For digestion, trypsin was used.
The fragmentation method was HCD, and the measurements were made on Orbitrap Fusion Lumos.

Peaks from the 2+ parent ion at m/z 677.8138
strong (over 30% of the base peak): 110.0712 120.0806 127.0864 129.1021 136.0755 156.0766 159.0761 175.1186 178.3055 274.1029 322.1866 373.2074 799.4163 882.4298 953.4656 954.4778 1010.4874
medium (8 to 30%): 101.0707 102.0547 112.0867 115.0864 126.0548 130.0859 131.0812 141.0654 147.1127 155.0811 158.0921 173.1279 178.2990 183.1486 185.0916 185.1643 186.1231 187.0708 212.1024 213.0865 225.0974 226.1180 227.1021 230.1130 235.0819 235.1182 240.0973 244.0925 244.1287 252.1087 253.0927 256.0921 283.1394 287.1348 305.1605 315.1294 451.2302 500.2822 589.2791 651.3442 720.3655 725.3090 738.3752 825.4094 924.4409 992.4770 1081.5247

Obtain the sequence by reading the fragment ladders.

With m/z 677.8138 and charge 2+, the precursor has a neutral mass of 1353.613 Da.

y series from the C-terminal end, starting value H2O + H+ (19.018):
y1 175.1186: +156.1008 = R
y2 322.1866: +147.0680 = F
y3 451.2302: +129.0436 = E
y5 651.3442: +200.1140 = possibly L/I + S, or T + V
y6 738.3752: +87.0310 = S
y7 825.4094: +87.0342 = S
y8 882.4298: +57.0204 = G
y9 953.4656: +71.0358 = A
y10 1010.4874: +57.0218 = G
y11 1081.5247: +71.0373 = A
Delta (MH+ - last y): 273.10 = possibly S + W

Here is the b series, read from the N-terminus and starting from a proton (1.007):
b2 159.0761: +158.0688 = possibly A + S, or G + T
b3 274.1029: +115.0268 = D

From these steps alone: (158.0688 Da)DAGAGSS(200.1140 Da)EFR.

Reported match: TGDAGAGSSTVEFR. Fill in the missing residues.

TG accounts for the 158.0688 gap (calc. 158.069).
TV accounts for the 200.1140 gap (calc. 200.116).
The whole peptide comes to 1353.616 Da, against 1353.613 measured.

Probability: 0.99
Fragment matches: y8 (882.4298), y10 (1010.4874), y1 (175.1186), b2 (159.0761), y2 (322.1866), F immonium (120.0806), b3 (274.1029), y9 (953.4656), y6-H2O (720.3655), y7 (825.4094), y1-NH3 (158.0921), b2-H2O (141.0654), GDA internal (244.0925), y6 (738.3752), y11 (1081.5247), y3 (451.2302), E immonium (102.0547), b3-H2O (256.0921), y2-NH3 (305.1605), y5 (651.3442), R-NH3 immonium (112.0867), y10-H2O (992.4770), DAGA internal (315.1294), a2 (131.0812)